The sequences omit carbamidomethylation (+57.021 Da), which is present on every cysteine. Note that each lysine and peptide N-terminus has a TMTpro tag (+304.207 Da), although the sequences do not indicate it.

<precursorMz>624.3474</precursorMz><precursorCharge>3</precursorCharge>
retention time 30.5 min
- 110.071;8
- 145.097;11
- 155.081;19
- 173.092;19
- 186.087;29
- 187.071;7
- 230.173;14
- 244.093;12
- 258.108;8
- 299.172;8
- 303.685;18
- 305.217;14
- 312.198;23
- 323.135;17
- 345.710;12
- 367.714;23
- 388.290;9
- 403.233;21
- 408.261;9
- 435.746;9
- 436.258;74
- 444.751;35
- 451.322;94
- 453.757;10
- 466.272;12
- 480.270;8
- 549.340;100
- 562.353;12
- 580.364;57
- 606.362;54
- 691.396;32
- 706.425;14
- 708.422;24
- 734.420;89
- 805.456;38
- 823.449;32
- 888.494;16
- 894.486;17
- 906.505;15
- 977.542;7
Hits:
1. MIGQATAADQEK	near certain
Mods: only the fixed ones
Molecular formula: C67[13C]14H137N17[15N]4O26S
Mass error: +4.7 ppm
Intensity explained: 80%
From protein: Protein AF1q (MLLT11, Q13015)
Position in protein: 48-59
Taxon: Homo sapiens
Measured neutral mass: 1870.020 Da
Stretches of unproven order: none
Fragment assignments:
b2	549.34
y1	451.32
b4	734.42
b1	436.26
y2	580.36
b3	606.36
b5	805.46
y4	823.45
y3-NH3	691.40
internal-GQ	186.09
y3	708.42
internal-AT-H2O	155.08
internal-AT	173.09
y5	894.49
b6-H2O	888.49
b6	906.51
cleaved tag	305.22
a4	706.43
internal-DQ	244.09
y3-H2O 2+	345.71
y2-H2O	562.35
internal-AT-CO	145.10
a1	408.26
internal-QE	258.11
internal-IGQ	299.17
internal-AD	187.07
b7	977.54

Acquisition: Species sampled: Homo sapiens. Experimental condition: material: cells. Enzyme: trypsin. Note that fragmentation was by HCD.